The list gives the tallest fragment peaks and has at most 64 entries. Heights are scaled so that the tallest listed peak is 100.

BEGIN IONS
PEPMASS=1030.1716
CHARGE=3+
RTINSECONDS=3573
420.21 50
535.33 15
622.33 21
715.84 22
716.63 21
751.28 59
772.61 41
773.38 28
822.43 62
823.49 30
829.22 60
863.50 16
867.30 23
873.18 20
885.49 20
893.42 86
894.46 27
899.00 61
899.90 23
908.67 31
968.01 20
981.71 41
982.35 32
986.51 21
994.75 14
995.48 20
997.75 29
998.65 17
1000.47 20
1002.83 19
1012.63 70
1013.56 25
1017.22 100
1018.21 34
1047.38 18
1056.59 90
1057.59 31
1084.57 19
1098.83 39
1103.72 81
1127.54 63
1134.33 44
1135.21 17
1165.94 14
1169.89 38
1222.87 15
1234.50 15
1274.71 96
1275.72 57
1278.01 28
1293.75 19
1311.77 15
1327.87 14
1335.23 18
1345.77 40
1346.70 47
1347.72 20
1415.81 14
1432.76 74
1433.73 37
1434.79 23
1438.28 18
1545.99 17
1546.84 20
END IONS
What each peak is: y_4 (420.21), y_5 (535.33), y_6 (622.33), y_7 (751.28), y_8 (822.43), y_9 (893.42), y_10 (1056.59), y_11 (1127.54), y_12 (1274.71), y_14 (1432.76), y_15 (1545.99), b_12 (1222.87), b_13 (1293.75), b_15++ (772.61), b_16++ (829.22), b_19++ (981.71), b_20++ (1017.22), b_21++ (1098.83), b_22++ (1134.33), b_23++ (1169.89), b_24++ (1234.50), b_25++ (1278.01), b_26++ (1335.23), b_17-H2O++ (863.50), b_14++ or y_21-H2O+++ (715.84), b_10 or y_19++ (997.75), y_13 or y_26++ (1345.77), y_8 13C (823.49), y_9 13C (894.46), y_10 13C (1057.59), y_12 13C (1275.72), y_14 13C (1433.73), y_15 13C (1546.84)
Call: DVAITTSTHAPQAHLLSAFAYAAESDGTSR 99%
Modifications: none; Elemental formula: C133H206N38O47; Intensity explained: 63%; Backbone bonds with an ion: 13 of 29; Source protein: Putative exodeoxyribonuclease V, gamma subunit (H641_02202, U1GMA3); Location: 324-353; Organism: Cutibacterium granulosum; Neutral mass: 3087.493 Da

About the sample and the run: Taxonomy: Cutibacterium granulosum DSM 20700. Digestion enzyme: trypsin. The fragmentation method was CID, and the measurements were made on Orbitrap Fusion Lumos. Fragment tolerance: 0.5 m/z.